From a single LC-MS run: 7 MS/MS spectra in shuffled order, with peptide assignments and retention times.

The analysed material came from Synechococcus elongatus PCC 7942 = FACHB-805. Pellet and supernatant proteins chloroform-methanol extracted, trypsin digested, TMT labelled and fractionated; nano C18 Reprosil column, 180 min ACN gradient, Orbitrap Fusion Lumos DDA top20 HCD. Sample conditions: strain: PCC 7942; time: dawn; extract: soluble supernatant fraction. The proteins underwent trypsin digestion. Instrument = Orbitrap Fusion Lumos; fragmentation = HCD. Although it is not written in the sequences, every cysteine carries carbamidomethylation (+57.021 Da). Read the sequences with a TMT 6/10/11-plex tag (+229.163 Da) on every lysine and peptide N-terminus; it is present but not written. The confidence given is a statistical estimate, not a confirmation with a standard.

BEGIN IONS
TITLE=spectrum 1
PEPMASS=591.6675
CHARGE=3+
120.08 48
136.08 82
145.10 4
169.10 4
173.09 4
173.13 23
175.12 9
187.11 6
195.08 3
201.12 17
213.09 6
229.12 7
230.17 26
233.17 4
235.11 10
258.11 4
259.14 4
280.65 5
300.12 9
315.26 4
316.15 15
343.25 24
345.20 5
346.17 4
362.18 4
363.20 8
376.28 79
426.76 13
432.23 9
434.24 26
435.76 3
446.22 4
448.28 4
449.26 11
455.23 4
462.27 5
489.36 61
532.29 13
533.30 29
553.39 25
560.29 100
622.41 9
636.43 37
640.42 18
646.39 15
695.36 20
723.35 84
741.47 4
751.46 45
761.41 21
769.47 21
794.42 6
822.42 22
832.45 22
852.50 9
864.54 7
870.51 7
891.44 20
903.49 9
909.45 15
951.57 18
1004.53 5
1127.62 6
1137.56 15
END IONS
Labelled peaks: 376.28: y1+ | 489.36: y2+ | 636.43: y3+ | 751.46: y4+ | 864.54: y5+ | 951.57: y6+ | 345.20: b1+ | 432.23: b2+ | 560.29: b3+ | 723.35: b4+ | 822.42: b5+ | 909.45: b6+ | 1137.56: b8+ | 891.44: b6-H2O+ | 1004.53: b7-H2O+ | 532.29: a3+ | 695.36: a4+ | 794.42: a5+ | 169.10: VS-H2O internal | 173.13: SL-CO internal | 187.11: VS internal | 201.12: SL internal | 229.12: LD internal | 316.15: SLD internal | 120.08: F immonium | 136.08: Y immonium | 230.17: cleaved tag
Match: DSQYVSLDFLK
Chance of being right: 99%
Recorded at 83.8 min

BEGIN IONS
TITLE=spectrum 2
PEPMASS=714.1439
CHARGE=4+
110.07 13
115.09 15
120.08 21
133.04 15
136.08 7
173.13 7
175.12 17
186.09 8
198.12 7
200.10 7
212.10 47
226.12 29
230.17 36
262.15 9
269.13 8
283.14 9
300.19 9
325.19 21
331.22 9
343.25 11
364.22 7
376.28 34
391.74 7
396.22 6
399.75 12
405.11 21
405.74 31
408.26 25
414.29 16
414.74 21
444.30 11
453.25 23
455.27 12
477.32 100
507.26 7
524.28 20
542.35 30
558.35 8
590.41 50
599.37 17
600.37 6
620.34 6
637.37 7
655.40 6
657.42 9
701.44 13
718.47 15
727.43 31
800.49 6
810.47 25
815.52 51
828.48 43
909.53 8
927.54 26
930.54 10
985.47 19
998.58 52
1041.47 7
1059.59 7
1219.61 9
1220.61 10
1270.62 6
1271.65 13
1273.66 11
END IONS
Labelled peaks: 376.28: y1+ | 477.32: y2+ | 590.41: y3+ | 718.47: y4+ | 815.52: y5+ | 408.26: y5++ | 930.54: y6+ | 1059.59: y7+ | 1219.61: y8+ | 343.25: b1+ | 414.29: b2+ | 542.35: b3+ | 599.37: b4+ | 727.43: b5+ | 828.48: b6+ | 927.54: b7+ | 998.58: b8+ | 701.44: y4-NH3+ | 399.75: y5-NH3++ | 810.47: b6-H2O+ | 909.53: b7-H2O+ | 800.49: a6+ | 186.09: QG internal | 198.12: PQ-CO internal | 200.10: AQ internal | 212.10: PN internal | 226.12: PQ internal | 283.14: APN internal | 325.19: PNL internal | 396.22: APNL internal | 405.11: CED internal | 453.25: PNLQ internal | 524.28: PNLQA internal | 637.37: PNLQAL internal | 133.04: C(cam) immonium | 230.17: cleaved tag | 600.37: b4+ isotope | 1220.61: y8+ isotope
Match: IAQGQTVAPNLQALCEDPQITK
Chance of being right: 99%
Recorded at 75.8 min

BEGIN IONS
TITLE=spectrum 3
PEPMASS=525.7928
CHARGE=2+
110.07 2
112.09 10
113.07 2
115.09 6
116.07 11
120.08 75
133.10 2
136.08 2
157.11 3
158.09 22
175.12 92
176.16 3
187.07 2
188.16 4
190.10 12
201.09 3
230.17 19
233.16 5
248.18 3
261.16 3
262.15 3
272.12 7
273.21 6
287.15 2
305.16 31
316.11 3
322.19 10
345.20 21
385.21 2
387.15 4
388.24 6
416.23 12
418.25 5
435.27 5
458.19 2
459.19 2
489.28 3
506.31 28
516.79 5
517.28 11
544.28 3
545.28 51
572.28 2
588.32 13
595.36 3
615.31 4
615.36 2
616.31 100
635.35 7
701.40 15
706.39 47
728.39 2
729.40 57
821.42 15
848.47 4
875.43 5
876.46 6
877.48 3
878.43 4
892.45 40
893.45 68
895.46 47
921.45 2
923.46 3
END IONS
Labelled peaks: 175.12: y1+ | 322.19: y2+ | 435.27: y3+ | 506.31: y4+ | 635.35: y5+ | 706.39: y6+ | 345.20: b1+ | 416.23: b2+ | 545.28: b3+ | 616.31: b4+ | 729.40: b5+ | 157.11: y1-H2O+ | 158.09: y1-NH3+ | 305.16: y2-NH3+ | 418.25: y3-NH3+ | 489.28: y4-NH3+ | 388.24: a2+ | 588.32: a4+ | 701.40: a5+ | 516.79: prec-H2O++ | 517.28: prec-NH3++ | 201.09: AE internal | 233.16: LF-CO internal | 261.16: LF internal | 272.12: AEA internal | 385.21: AEAL internal | 112.09: R-NH3 immonium | 120.08: F immonium | 230.17: cleaved tag
Match: DAEALFR
Chance of being right: 99%
Recorded at 68.3 min

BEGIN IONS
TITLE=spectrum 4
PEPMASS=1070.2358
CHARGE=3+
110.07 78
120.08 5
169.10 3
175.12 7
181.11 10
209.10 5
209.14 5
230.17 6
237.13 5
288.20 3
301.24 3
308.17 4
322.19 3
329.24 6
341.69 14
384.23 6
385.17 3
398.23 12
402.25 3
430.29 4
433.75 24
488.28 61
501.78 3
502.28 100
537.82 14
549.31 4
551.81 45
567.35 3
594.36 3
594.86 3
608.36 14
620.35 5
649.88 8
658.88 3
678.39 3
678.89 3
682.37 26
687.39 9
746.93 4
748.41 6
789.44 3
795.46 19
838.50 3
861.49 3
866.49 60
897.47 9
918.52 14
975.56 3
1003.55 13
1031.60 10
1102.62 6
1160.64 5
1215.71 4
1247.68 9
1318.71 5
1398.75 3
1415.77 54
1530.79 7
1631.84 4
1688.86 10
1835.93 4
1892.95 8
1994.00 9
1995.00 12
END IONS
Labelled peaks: 175.12: y1+ | 288.20: y2+ | 402.25: y3+ | 549.31: y4+ | 620.35: y5+ | 748.41: y6+ | 861.49: y7+ | 918.52: y8+ | 1031.60: y9+ | 1160.64: y10+ | 1247.68: y11+ | 1318.71: y12+ | 1415.77: y13+ | 1530.79: y14+ | 1631.84: y15+ | 1688.86: y16+ | 1835.93: y17+ | 1892.95: y18+ | 1994.00: y19+ | 329.24: b1+ | 430.29: b2+ | 567.35: b3+ | 682.37: b4+ | 341.69: b4++ | 795.46: b5+ | 398.23: b5++ | 866.49: b6+ | 433.75: b6++ | 1003.55: b7+ | 502.28: b7++ | 1102.62: b8+ | 551.81: b8++ | 1215.71: b9+ | 608.36: b9++ | 658.88: b10++ | 687.39: b11++ | 789.44: b13++ | 897.47: b15++ | 384.23: y3-H2O+ | 1398.75: y13-NH3+ | 649.88: b10-H2O++ | 678.39: b11-H2O++ | 301.24: a1+ | 838.50: a6+ | 975.56: a7+ | 169.10: PA internal | 181.11: AH-CO internal | 209.10: AH internal | 209.14: HV-CO internal | 237.13: HV internal | 308.17: AHV internal | 322.19: IAH internal | 385.17: TDPA internal | 110.07: H immonium | 120.08: F immonium | 230.17: cleaved tag | 678.89: b11-H2O++ isotope | 1995.00: y19+ isotope
Match: VTHDIAHVITGFGTDPASELGLQAFNLR
Chance of being right: 99%
Recorded at 90.4 min

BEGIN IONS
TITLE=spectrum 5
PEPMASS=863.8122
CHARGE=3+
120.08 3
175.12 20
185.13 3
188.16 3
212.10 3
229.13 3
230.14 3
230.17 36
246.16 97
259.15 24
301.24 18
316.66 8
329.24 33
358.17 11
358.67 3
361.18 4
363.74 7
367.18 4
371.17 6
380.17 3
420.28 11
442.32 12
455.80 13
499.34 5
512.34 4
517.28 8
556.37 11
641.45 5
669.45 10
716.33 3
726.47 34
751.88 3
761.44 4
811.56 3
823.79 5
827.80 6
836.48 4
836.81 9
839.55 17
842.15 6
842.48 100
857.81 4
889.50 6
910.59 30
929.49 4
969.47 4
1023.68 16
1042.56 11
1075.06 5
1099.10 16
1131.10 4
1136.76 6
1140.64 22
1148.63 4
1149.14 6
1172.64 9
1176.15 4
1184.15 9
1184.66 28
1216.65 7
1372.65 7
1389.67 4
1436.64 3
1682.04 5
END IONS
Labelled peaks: 175.12: y1+ | 246.16: y2+ | 361.18: y3+ | 517.28: y4+ | 259.15: y4++ | 316.66: y5++ | 367.18: y6++ | 1131.10: y22++ | 329.24: b1+ | 442.32: b2+ | 499.34: b3+ | 556.37: b4+ | 669.45: b5+ | 726.47: b6+ | 839.55: b7+ | 910.59: b8+ | 1023.68: b9+ | 1136.76: b10+ | 1172.64: b21++ | 229.13: y2-NH3+ | 716.33: y6-NH3+ | 358.67: y6-NH3++ | 1389.67: y13-CH4SO+ | 1436.64: y13-NH3+ | 1099.10: y22-CH4SO++ | 301.24: a1+ | 641.45: a5+ | 811.56: a7+ | 842.48: prec-CH4SO+++ | 857.81: prec-H2O+++ | 185.13: IA internal | 230.17: cleaved tag
Match: VLGGIGIAIISTSQGIM(ox)TDRDAR
Chance of being right: 99%
Recorded at 88.2 min

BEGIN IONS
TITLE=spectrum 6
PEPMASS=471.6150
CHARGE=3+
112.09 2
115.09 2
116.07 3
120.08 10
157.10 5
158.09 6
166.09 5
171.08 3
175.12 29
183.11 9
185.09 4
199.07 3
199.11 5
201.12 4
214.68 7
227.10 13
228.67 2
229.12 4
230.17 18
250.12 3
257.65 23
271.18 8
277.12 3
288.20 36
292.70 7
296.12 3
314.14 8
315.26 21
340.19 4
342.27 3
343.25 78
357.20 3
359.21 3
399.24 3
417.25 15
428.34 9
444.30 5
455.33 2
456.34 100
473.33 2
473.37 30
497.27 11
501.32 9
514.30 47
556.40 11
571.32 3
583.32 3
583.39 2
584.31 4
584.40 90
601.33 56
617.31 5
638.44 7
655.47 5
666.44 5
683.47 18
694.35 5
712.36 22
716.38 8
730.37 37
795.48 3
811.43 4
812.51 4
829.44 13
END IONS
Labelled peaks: 175.12: y1+ | 288.20: y2+ | 417.25: y3+ | 514.30: y4+ | 257.65: y4++ | 601.33: y5+ | 730.37: y6+ | 829.44: y7+ | 343.25: b1+ | 456.34: b2+ | 584.40: b3+ | 683.47: b4+ | 812.51: b5+ | 158.09: y1-NH3+ | 271.18: y2-NH3+ | 399.24: y3-H2O+ | 497.27: y4-NH3+ | 583.32: y5-H2O+ | 584.31: y5-NH3+ | 712.36: y6-H2O+ | 811.43: y7-H2O+ | 666.44: b4-NH3+ | 795.48: b5-NH3+ | 315.26: a1+ | 428.34: a2+ | 556.40: a3+ | 655.47: a4+ | 157.10: SP-CO internal | 185.09: SP internal | 199.11: PE-CO internal | 201.12: VE-CO internal | 227.10: PE internal | 229.12: VE internal | 296.12: ESP-H2O internal | 314.14: ESP internal | 340.19: PEL internal | 112.09: R-NH3 immonium | 230.17: cleaved tag
Match: IIQVESPELR
Chance of being right: 99%
Recorded at 71.4 min

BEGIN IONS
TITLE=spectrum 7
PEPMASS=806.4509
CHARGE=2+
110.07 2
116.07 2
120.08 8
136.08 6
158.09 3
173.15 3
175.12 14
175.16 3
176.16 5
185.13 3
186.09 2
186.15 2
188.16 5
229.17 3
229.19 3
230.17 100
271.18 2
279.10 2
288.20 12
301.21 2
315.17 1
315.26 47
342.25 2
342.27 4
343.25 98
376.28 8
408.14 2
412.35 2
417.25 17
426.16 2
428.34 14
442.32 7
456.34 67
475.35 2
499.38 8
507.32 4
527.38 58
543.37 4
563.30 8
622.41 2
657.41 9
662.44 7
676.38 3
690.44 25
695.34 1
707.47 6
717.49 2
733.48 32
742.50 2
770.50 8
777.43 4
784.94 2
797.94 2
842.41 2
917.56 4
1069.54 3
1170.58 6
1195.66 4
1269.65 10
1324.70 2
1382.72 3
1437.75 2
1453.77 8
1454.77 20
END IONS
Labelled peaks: 175.12: y1+ | 288.20: y2+ | 417.25: y3+ | 695.34: y5+ | 842.41: y6+ | 1069.54: y8+ | 1170.58: y9+ | 1269.65: y10+ | 343.25: b1+ | 442.32: b2+ | 543.37: b3+ | 657.41: b4+ | 770.50: b5+ | 917.56: b6+ | 1195.66: b8+ | 1324.70: b9+ | 158.09: y1-NH3+ | 271.18: y2-NH3+ | 315.26: a1+ | 742.50: a5+ | 797.94: prec-NH3++ | 315.17: VTN internal | 408.14: YDE internal | 426.16: FYD internal | 120.08: F immonium | 136.08: Y immonium | 230.17: cleaved tag
Match: IVTNLFYDELR
Chance of being right: 99%
Recorded at 89.3 min